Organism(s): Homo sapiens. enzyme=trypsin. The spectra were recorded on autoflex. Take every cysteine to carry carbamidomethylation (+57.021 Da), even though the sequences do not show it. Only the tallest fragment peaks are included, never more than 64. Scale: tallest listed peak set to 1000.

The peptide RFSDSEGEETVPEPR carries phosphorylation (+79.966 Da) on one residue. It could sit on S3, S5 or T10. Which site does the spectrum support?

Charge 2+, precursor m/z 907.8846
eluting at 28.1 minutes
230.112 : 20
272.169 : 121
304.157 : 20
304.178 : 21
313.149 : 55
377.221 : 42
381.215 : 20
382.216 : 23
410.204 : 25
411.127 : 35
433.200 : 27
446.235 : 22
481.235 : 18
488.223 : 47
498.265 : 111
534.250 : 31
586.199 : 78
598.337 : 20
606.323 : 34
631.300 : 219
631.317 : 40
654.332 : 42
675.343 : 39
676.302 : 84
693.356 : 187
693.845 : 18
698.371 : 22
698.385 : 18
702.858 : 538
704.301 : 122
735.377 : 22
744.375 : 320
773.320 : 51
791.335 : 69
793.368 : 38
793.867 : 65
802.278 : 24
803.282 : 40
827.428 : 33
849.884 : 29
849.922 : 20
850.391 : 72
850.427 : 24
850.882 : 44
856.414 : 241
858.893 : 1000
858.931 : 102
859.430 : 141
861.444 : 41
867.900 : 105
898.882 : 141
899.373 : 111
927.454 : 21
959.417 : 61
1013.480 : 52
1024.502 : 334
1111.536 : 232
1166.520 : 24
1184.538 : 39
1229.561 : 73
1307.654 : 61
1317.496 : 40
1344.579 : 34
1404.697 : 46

The modification is on S3: RFS[Phospho]DSEGEETVPEPR. The assignment to S3 agrees with b4+ at 586.199, y11+ at 1229.561 and y12+ at 1344.579, while the assignment to S5 does not. The signal assigned to b4+ at 586.199, y9+ at 1013.480 and y11+ at 1229.561 is compatible with S3 and not with T10.

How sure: almost certain
Peak assignments:
* 272.169 = y2+ +PR
* 498.265 = y4+ +PE
* 698.385 = y6+ +TV
* 827.428 = y7+ +E
* 1013.480 = y9+ +GE
* 1229.561 = y11+ +SE
* 1344.579 = y12+ +D
* 304.178 = b2+ +RF
* 586.199 = b4+ +S[Phospho]D
* 802.278 = b6+ +SE
* 1317.496 = b11+
* 481.235 = y4-NH3+
* 488.223 = b4-H3PO4+
* 704.301 = b6-H3PO4+
* 858.893 = prec-H3PO4++
* 898.882 = prec-H2O++
* 899.373 = prec-NH3++